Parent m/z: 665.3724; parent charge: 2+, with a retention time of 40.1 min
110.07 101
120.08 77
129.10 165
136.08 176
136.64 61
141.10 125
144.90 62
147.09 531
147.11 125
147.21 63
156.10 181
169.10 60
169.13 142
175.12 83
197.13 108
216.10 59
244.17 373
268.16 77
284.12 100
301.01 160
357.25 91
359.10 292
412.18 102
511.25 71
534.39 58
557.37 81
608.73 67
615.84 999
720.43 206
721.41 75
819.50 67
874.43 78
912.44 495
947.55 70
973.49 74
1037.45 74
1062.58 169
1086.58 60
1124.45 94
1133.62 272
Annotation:
  147.11 y1
  244.17 y2
  357.25 y3
  557.37 y4
  720.43 y5
  819.50 y6
  947.55 y7
  1062.58 y8
  1133.62 y9
  615.84 y10^2
  197.13 b2
  268.16 b3
  511.25 b5
  973.49 b8
  1086.58 b9
  129.10 y1-H2O
  169.13 a2
  141.10 internal-PA-CO
  169.10 internal-PA
  284.12 internal-PAD
  412.18 internal-PADQ
  136.08 immonium Y
Proposed sequence: VPADQVYK[Lactyl]LPK (prob. 90%)
Mods: lactylation on K8; Chemical formula: C62H100N14O18; Monoisotopic mass: 1328.7340 Da; Precursor mass error: -2.8 ppm; Precursor neutral mass: 1328.730 Da; Order taken from the database: none

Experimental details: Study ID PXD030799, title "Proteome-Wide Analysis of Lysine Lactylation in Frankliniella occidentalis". This one is from Frankliniella sp. BIOUG14947-G11. Sample details: material: whole insect; extract: anti-lactyllysine immunoaffinity enrichment. Peptides were generated by digestion with trypsin. Note that the data were acquired on Q Exactive HF with HCD fragmentation.